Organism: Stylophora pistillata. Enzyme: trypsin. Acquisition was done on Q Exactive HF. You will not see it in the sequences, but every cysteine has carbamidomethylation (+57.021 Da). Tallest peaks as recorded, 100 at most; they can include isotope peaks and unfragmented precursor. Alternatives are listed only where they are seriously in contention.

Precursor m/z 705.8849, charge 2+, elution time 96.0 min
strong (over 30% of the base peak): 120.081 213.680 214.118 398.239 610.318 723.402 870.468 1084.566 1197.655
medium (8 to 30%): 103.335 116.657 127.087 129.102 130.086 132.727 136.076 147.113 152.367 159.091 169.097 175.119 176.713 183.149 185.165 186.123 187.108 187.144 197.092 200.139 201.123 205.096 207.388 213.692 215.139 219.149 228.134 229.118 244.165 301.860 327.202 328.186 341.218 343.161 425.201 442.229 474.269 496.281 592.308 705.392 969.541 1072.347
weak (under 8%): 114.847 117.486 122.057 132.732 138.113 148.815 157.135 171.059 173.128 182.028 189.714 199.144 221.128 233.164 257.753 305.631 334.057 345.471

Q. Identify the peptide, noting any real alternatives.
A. VDLNVFLPDGPPK
ID confidence: confident, 99%

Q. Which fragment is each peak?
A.
120.081	imm(F)
129.102	y1-H2O
130.086	y1-NH3
147.113	y1
187.108	a2
197.092	b2-H2O
244.165	y2
327.202	internal LNV
328.186	b3
341.218	y3
343.161	internal DLN
398.239	y4
425.201	b4-NH3
442.229	b4
474.269	internal LNVF
592.308	y6-H2O
610.318	y6
723.402	y7
870.468	y8
969.541	y9

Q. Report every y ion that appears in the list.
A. y1, y2, y3, y4, y6, y7, y8 and y9.

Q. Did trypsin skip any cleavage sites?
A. Zero.